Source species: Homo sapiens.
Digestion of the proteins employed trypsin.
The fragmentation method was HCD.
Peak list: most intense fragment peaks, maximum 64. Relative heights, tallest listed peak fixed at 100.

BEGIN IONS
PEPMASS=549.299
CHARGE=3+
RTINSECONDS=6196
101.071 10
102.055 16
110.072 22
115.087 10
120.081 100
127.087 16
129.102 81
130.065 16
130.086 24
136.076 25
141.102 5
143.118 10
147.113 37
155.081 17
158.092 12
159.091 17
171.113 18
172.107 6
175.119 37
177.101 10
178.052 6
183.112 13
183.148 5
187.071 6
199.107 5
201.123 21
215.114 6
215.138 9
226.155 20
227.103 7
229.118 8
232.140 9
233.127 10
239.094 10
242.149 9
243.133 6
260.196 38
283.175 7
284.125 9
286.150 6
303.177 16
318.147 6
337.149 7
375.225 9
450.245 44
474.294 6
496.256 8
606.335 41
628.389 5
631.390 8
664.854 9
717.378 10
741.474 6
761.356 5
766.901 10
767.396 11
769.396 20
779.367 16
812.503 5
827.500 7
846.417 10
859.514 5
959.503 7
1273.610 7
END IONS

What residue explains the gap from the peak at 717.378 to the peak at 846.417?
The interval measures 129.039 and matches glutamate (E), residue mass 129.043.

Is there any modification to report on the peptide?
Nope.

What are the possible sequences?
IGFSGPKLEGGEVDLK
Certainty: 0.99
Lower-ranked matches: none close

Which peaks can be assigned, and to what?
immonium F at 120.081, y1-H2O at 129.102, y2 at 260.196, y1 at 147.113, y1-NH3 at 130.086, b2 at 171.113, immonium E at 102.055, y15 2+ isotope at 767.396, y7 at 717.378, y8 at 846.417, a2 at 143.118, y15 2+ at 766.901, y3 at 375.225, y13 2+ at 664.854, internal GPK at 283.175, y9 at 959.503, y4 at 474.294

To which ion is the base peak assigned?
What appears at m/z 120.081 is immonium F, namely the immonium ion of phenylalanine.

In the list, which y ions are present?
y1, y2, y3, y4, y7, y8, y9, y13 and y15.

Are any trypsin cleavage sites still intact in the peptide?
n = 1; after K7.